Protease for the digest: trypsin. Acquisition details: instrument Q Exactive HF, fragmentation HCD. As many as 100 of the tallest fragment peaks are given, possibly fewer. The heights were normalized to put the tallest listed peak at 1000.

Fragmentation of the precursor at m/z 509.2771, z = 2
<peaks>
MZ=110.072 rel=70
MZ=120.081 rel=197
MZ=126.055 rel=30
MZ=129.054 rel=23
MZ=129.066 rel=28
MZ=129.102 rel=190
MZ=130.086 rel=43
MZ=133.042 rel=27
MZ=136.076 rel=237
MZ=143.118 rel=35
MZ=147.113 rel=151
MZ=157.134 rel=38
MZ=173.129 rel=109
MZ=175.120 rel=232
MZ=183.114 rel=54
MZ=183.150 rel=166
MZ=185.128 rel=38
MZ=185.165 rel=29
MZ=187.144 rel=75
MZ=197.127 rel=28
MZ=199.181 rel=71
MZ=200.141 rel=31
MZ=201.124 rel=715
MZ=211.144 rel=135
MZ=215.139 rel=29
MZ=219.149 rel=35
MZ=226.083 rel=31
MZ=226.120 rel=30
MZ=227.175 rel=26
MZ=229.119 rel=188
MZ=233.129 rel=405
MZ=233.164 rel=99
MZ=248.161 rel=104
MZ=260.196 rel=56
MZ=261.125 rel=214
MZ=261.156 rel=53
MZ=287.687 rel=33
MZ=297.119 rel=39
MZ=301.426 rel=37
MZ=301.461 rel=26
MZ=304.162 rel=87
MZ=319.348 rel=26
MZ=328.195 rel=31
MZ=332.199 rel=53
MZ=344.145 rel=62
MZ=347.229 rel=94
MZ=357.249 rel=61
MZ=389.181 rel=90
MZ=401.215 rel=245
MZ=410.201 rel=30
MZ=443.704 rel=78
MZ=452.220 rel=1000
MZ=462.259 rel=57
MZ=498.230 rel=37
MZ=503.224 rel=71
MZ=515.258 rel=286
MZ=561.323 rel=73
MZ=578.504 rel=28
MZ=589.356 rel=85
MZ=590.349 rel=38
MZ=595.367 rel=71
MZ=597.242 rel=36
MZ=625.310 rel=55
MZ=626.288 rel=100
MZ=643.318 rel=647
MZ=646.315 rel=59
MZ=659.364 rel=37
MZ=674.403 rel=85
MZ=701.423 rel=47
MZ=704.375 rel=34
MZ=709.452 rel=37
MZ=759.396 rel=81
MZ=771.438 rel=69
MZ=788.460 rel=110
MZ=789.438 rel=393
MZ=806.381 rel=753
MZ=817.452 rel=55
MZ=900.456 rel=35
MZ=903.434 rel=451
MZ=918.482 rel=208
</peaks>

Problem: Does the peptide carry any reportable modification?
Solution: No, there is none to report.

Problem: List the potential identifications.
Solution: VEDLVDSLK, probability 0.99

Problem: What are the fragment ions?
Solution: {"147.113": "y1", "260.196": "y2", "347.229": "y3", "462.259": "y4", "561.323": "y5", "674.403": "y6", "789.438": "y7", "918.482": "y8", "229.119": "b2", "344.145": "b3", "129.102": "y1-18", "130.086": "y1-17", "771.438": "y7-18", "900.456": "y8-18", "201.124": "a2"}